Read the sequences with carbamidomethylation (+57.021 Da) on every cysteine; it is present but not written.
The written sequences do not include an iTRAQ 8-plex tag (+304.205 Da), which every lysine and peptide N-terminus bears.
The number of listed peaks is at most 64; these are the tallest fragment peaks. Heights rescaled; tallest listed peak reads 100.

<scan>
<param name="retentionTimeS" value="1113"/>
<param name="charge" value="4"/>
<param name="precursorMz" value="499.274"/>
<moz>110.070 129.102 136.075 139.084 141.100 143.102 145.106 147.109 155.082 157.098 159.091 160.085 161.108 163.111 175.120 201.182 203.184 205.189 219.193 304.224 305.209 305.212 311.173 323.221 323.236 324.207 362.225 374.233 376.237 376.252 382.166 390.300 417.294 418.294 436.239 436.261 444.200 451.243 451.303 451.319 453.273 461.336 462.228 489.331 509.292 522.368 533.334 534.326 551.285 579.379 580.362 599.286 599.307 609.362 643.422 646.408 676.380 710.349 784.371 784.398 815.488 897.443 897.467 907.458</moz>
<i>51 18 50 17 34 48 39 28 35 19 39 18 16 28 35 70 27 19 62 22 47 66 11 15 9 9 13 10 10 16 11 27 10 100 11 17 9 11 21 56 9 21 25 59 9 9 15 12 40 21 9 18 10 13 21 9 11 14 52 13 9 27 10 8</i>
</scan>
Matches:
1) IAPGVGANLLGQHSAER - fairly confident, 90%
Calculated mass: 1993.1012 Da
Share of listed intensity explained: 31%
Cleavages seen: 8 of 16
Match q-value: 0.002
Neutral mass: 1993.067 Da
Assignments: imm(H) (110.070) | y1 (175.120) | cleaved tag (305.212) | a1 (390.300) | b1 (418.294) | y13^3+ (451.243) | a2 (461.336) | y4 (462.228) | b2 (489.331) | y5 (599.286) | y7 (784.371) | y8 (897.443)

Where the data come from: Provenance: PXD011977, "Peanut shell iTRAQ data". The analysed material came from Arachis hypogaea. Sample conditions: run type: fraction series; material: shell; extract: high-pH reversed-phase peptide fraction; itraq channels: mixed treatment conditions. Protease used: trypsin. Instrument | TripleTOF 5600.